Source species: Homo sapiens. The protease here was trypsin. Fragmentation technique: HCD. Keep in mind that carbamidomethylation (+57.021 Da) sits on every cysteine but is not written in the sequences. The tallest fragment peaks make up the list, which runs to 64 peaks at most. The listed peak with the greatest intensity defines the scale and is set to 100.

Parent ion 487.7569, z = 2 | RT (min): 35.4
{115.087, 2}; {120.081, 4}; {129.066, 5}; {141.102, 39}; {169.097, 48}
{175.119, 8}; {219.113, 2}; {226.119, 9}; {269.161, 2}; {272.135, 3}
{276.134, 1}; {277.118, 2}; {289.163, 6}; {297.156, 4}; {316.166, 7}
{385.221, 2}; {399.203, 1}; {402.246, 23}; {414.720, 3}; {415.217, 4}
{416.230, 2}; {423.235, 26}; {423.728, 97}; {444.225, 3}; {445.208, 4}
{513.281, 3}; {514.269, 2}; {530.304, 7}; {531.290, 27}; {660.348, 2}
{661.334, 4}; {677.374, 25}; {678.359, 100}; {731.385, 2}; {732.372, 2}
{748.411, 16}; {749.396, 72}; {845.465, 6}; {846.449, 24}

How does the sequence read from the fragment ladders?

Precursor m/z 487.7569 at 2+ works out to 973.499 Da neutral mass.

Starting from water plus a proton (19.018), the y series reads from the C-terminus:
y1 175.119: +156.101 = R
y2 289.163: +114.044 = N
y3 402.246: +113.083 = L/I
y4 531.290: +129.044 = tentatively E
y5 678.359: +147.069 = F
y6 749.396: +71.037 = A
y7 846.449: +97.053 = P
Final y -> MH+: 128.06 = perhaps Q, or A + G (order unknown)

b series, N-terminal residue first, counted from a proton (1.007):
b? 129.066: +128.059 = perhaps Q, or A + G (order unknown)
b? 226.119: +97.053 = P
b? 297.156: +71.037 = A
b? 444.225: +147.069 = F

These steps get as far as {128.059}PAF{129.044}LNR, leaving the gaps open. L stands for leucine or isoleucine, which have the same mass.

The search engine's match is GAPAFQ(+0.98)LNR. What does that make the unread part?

128.059 = GA (calculated 128.059)
129.044 = Q(+0.98) (calculated 129.043)
The peptide's calculated mass is 973.498 Da.

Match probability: 99%
Peak assignments: 175.119 y1 +R, 289.163 y2 +N, 402.246 y3 +L, 531.290 y4 +Q(+0.98), 678.359 y5 +F, 749.396 y6 +A, 846.449 y7 +P, 423.728 y7++, 129.066 b2 +GA, 226.119 b3 +P, 297.156 b4 +A, 444.225 b5 +F, 272.135 y2-NH3, 385.221 y3-NH3, 513.281 y4-H2O, 661.334 y5-NH3, 732.372 y6-NH3, 415.217 y7-NH3++, 269.161 a4, 416.230 a5, 141.102 int. AP-CO, 169.097 int. AP, 219.113 int. AF, 277.118 int. FQ(+0.98), 316.166 int. PAF, 445.208 int. PAFQ(+0.98), 120.081 imm. F